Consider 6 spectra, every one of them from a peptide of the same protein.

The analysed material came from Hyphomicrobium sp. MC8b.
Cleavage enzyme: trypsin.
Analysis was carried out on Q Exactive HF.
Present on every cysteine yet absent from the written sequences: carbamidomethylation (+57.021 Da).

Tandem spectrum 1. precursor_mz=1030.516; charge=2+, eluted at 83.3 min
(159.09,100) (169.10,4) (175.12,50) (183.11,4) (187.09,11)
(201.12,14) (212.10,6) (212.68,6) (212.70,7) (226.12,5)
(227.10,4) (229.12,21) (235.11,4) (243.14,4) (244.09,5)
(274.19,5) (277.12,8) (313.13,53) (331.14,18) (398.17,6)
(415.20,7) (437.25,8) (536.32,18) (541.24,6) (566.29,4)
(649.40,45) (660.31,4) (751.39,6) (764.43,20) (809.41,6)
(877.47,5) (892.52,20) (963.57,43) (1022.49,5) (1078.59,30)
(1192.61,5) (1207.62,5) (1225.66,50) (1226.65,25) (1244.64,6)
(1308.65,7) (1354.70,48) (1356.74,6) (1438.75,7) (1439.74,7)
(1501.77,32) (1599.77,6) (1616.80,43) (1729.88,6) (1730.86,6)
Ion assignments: 175.12 y1; 274.19 y2; 437.25 y3; 536.32 y4; 649.40 y5; 764.43 y6; 892.52 y7; 963.57 y8; 1078.59 y9; 1225.66 y10; 1354.70 y11; 1501.77 y12; 751.39 y12^2; 1616.80 y13; 1729.88 y14; 331.14 b3; 1599.77 y13-NH3; 313.13 b3-H2O; 541.24 b5-H2O; 201.12 internal LD-CO; 229.12 internal LD; 277.12 internal FE; 415.20 internal WLD; 159.09 immonium W
Suggested sequence: GSWLDFEFDAKDIVYVR, probable, 90%

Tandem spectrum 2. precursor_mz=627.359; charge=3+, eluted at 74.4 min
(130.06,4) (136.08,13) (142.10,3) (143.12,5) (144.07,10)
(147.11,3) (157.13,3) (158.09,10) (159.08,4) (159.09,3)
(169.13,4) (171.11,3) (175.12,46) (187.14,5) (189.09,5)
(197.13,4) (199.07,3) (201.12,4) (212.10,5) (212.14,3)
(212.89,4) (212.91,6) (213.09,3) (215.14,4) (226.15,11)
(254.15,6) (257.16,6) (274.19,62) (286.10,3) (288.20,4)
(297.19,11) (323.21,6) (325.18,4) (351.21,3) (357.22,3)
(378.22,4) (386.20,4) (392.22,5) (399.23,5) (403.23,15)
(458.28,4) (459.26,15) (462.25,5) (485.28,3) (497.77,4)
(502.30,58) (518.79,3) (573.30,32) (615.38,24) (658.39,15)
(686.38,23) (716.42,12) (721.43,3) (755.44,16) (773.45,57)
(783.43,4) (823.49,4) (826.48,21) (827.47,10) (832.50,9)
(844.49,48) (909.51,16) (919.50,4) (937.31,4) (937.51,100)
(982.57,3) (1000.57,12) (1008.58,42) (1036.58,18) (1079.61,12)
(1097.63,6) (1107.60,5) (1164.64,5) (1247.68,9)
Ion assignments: 175.12 y1; 274.19 y2; 403.23 y3; 502.30 y4; 615.38 y5; 716.42 y6; 773.45 y7; 844.49 y8; 1000.57 y10; 1097.63 y11; 832.50 y16^2; 573.30 b5; 686.38 b6; 783.43 b7; 392.22 b7^2; 937.51 b9; 1036.58 b10; 518.79 b10^2; 1107.60 b11; 1164.64 b12; 158.09 y1-NH3; 257.16 y2-NH3; 386.20 y3-NH3; 485.28 y4-NH3; 755.44 y7-H2O; 378.22 y7-H2O^2; 826.48 y8-H2O; 827.47 y8-NH3; 982.57 y10-H2O; 1079.61 y11-H2O; 823.49 y16-H2O^2; 199.07 b2-H2O; 286.10 b3-H2O; 919.50 b9-H2O; 1247.68 b13-H2O; 189.09 a2; 658.39 a6; 909.51 a9; 1008.58 a10; 159.08 internal GT; 187.14 internal TI-CO; 197.13 internal TI-H2O; 201.12 internal SL; 215.14 internal TI; 254.15 internal PGV; 325.18 internal PGVA; 357.22 internal SLR
Suggested sequence: DTSLRLPPGVAGTIVEVR, secure, 99%

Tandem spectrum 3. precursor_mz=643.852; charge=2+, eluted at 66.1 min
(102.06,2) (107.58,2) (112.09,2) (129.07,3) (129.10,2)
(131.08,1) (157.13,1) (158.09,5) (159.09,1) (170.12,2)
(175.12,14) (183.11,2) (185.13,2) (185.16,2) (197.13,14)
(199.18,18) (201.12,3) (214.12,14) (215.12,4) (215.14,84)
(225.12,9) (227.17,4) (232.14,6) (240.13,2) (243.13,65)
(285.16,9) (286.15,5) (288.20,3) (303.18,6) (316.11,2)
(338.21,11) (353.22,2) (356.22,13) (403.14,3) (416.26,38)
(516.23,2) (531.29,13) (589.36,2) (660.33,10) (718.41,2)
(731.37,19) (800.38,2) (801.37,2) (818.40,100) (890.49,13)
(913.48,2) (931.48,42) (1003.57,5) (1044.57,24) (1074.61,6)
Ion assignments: 175.12 y1; 232.14 y2; 303.18 y3; 416.26 y4; 531.29 y5; 660.33 y6; 731.37 y7; 818.40 y8; 931.48 y9; 1044.57 y10; 243.13 b2; 356.22 b3; 158.09 y1-NH3; 215.12 y2-NH3; 286.15 y3-NH3; 800.38 y8-H2O; 801.37 y8-NH3; 913.48 y9-H2O; 225.12 b2-H2O; 338.21 b3-H2O; 102.06 a1; 215.14 a2; 129.07 internal AG; 157.13 internal LA-CO; 183.11 internal IS-H2O; 185.13 internal LA; 199.18 internal IL-CO; 201.12 internal IS; 227.17 internal IL; 316.11 internal AED; 403.14 internal SAED; 112.09 immonium R-NH3
Suggested sequence: EILISAEDLAGR, secure, 99%

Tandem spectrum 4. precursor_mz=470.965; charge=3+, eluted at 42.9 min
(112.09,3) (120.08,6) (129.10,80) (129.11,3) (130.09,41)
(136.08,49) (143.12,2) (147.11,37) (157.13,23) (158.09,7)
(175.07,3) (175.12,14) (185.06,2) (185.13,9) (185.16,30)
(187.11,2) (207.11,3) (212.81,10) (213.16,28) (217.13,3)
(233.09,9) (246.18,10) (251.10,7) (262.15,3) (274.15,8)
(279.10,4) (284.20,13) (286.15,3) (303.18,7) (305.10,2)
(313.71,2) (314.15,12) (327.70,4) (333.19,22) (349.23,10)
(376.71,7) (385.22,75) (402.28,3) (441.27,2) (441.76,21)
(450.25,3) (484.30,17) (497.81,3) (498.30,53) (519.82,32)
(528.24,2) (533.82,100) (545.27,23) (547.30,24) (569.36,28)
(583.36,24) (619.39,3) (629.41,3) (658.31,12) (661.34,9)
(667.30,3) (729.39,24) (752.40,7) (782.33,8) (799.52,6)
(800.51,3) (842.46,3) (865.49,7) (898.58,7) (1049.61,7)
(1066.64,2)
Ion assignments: 147.11 y1; 246.18 y2; 213.16 b2; 327.70 b5^2; 385.22 b6^2; 441.76 b7^2; 498.30 b8^2; 1066.64 b9; 533.82 b9^2; 583.36 b10^2; 129.10 y1-H2O; 130.09 y1-NH3; 752.40 b6-NH3; 376.71 b6-NH3^2; 865.49 b7-NH3; 1049.61 b9-NH3; 185.16 a2; 157.13 internal LA-CO; 185.13 internal LA; 284.20 internal LAV; 286.15 internal RE; 112.09 immonium R-NH3; 129.11 immonium R
Suggested sequence: VLRREDILAVVK, secure, 99%

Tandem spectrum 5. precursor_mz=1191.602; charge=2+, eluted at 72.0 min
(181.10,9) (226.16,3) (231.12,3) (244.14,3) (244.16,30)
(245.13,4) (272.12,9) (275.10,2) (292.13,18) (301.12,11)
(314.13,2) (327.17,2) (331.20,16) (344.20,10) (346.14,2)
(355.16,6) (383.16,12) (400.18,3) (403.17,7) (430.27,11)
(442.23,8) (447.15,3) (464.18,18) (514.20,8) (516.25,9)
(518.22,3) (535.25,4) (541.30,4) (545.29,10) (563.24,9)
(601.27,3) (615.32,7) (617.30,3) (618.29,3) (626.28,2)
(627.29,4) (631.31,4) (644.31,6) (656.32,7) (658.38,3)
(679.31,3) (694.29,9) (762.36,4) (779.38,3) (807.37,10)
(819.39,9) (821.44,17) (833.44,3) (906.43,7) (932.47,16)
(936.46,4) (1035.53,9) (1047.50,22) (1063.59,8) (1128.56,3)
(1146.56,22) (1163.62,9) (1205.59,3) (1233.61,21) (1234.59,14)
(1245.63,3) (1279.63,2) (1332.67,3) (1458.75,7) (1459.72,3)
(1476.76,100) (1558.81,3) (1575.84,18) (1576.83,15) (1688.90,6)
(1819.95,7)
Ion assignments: 244.16 y2; 331.20 y3; 430.27 y4; 545.29 y5; 658.38 y6; 821.44 y7; 936.46 y8; 1035.53 y9; 1163.62 y10; 1476.76 y13; 1575.84 y14; 1688.90 y15; 1819.95 y16; 292.13 b2; 464.18 b4; 563.24 b5; 694.29 b6; 807.37 b7; 906.43 b8; 226.16 y2-H2O; 631.31 y11-NH3^2; 1458.75 y13-H2O; 1459.72 y13-NH3; 1558.81 y14-NH3; 275.10 b2-NH3; 447.15 b4-NH3; 535.25 a5; 231.12 internal VM; 245.13 internal ML; 272.12 internal GDV; 301.12 internal QGD; 314.13 internal PTD; 344.20 internal VML; 400.18 internal QGDV; 403.17 internal GDVM; 442.23 internal PTDK; 541.30 internal PTDKV; 656.32 internal PTDKVD
Suggested sequence: YQGDVMLVPTDKVDYIDVSPK, secure, 99%

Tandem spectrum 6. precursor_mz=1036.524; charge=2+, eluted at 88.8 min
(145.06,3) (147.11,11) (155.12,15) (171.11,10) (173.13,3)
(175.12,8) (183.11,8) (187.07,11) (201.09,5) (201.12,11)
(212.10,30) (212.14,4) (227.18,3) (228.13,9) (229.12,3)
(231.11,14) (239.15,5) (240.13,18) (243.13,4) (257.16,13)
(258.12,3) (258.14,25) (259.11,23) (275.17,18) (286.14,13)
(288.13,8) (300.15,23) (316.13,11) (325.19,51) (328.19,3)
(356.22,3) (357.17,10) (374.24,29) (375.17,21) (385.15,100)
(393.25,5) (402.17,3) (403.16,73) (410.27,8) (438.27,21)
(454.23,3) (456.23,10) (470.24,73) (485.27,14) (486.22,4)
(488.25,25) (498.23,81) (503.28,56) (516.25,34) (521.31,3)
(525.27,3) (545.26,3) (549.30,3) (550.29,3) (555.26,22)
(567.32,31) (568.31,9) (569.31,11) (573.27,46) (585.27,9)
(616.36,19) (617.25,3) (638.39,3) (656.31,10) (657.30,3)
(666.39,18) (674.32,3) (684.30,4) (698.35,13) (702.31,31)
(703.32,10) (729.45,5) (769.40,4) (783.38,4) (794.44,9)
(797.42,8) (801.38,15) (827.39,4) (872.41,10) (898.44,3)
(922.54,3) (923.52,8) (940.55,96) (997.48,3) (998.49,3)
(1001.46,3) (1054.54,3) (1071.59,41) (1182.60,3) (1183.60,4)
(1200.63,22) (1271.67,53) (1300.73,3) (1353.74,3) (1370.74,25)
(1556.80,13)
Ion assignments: 147.11 y1; 275.17 y2; 374.24 y3; 503.28 y4; 616.36 y5; 729.45 y6; 940.55 y8; 1071.59 y9; 1200.63 y10; 1271.67 y11; 1370.74 y12; 1556.80 y14; 259.11 b2; 316.13 b3; 403.16 b4; 516.25 b5; 573.27 b6; 702.31 b7; 801.38 b8; 872.41 b9; 1001.46 b10; 257.16 y2-H2O; 258.14 y2-NH3; 485.27 y4-H2O; 922.54 y8-H2O; 923.52 y8-NH3; 1183.60 y10-NH3; 385.15 b4-H2O; 498.23 b5-H2O; 555.26 b6-H2O; 684.30 b7-H2O; 231.11 a2; 288.13 a3; 375.17 a4; 488.25 a5; 674.32 a7; 145.06 internal GS; 171.11 internal IG; 173.13 internal SI-CO; 183.11 internal SI-H2O; 187.07 internal GE; 201.09 internal AE; 201.12 internal SI; 212.10 internal PN; 227.18 internal LI; 228.13 internal NL; 229.12 internal EV; 243.13 internal IE; 286.14 internal GEV; 300.15 internal IGE; 325.19 internal PNL; 356.22 internal LIE; 438.27 internal PNLI; 456.23 internal MPNL; 567.32 internal PNLIE
Suggested sequence: [Gln->pyro-Glu]-QFGSIGEVAEMPNLIEVQK, secure, 99%

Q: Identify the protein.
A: DNA-directed RNA polymerase subunit beta (rpoB, N0BCF3, Hyphomicrobium denitrificans).

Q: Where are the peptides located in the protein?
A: QFGSIGEVAEMPNLIEVQK (14-32), GSWLDFEFDAKDIVYVR (188-204), EILISAEDLAGR (293-304), VLRREDILAVVK (428-439), YQGDVMLVPTDKVDYIDVSPK (647-667), DTSLRLPPGVAGTIVEVR (923-940).

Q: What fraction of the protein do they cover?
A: Residues covered: 99; residues in the protein: 1383; coverage: 7%.